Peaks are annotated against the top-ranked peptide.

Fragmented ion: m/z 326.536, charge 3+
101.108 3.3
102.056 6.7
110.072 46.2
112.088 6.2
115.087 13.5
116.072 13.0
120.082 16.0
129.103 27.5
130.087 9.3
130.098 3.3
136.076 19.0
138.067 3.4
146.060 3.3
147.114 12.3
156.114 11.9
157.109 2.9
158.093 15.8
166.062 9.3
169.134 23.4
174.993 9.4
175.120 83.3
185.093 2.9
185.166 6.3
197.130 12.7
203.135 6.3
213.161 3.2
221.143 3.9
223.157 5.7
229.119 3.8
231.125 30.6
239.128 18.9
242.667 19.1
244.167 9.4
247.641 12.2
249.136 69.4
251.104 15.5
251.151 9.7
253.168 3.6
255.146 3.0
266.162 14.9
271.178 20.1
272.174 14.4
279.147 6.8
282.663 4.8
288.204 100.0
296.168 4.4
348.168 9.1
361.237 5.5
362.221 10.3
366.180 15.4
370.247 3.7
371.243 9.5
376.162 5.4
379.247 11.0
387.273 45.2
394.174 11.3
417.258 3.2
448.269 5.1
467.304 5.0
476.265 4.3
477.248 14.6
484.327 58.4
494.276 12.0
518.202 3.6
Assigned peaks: 175.12 y(1) +R; 288.20 y(2) +L; 387.27 y(3) +V; 484.33 y(4) +P; 242.67 y(4)(2+); 266.16 b(2) +KH; 379.25 b(3) +L; 494.28 b(4) +D; 247.64 b(4)(2+); 296.17 b(5)(2+) +P; 157.11 y(1)-H2O; 158.09 y(1)-NH3; 271.18 y(2)-NH3; 370.25 y(3)-NH3; 467.30 y(4)-NH3; 249.14 b(2)-NH3; 361.24 b(3)-H2O; 362.22 b(3)-NH3; 476.27 b(4)-H2O; 477.25 b(4)-NH3; 239.13 b(4)-NH3(2+); 101.11 a(1); 169.13 int PV-CO; 185.17 int VL-CO; 197.13 int PV; 213.16 int VL; 223.16 int HL-CO; 229.12 int LD; 251.15 int HL; 366.18 int HLD; 110.07 imm H; 112.09 imm R-NH3
Best candidate: KHLDPVLR
Confidence: 0.99
Elemental formula: C44H76N14O11 | Calculated monoisotopic mass: 976.5818 Da | Cleavages seen: 6 of 7 | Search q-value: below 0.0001 | Protein match: Multiple drug resistance-associated protein-like transporter 1 (MLT1, Q5A762) | Protein's organism: Candida albicans | Residues whose order the peaks leave open: K1-H2

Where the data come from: The specimen is from Candida albicans. The study examines how loss of the main mitochondrial RNA-degrading complex (mtEXO) changes the mitochondrial proteome of Candida albicans. Proteins from mitochondria isolated from mutant and control strains were compared by LC-MS/MS. The proteins were cleaved with trypsin. MS instrument: LTQ Orbitrap Elite | fragmentation: HCD.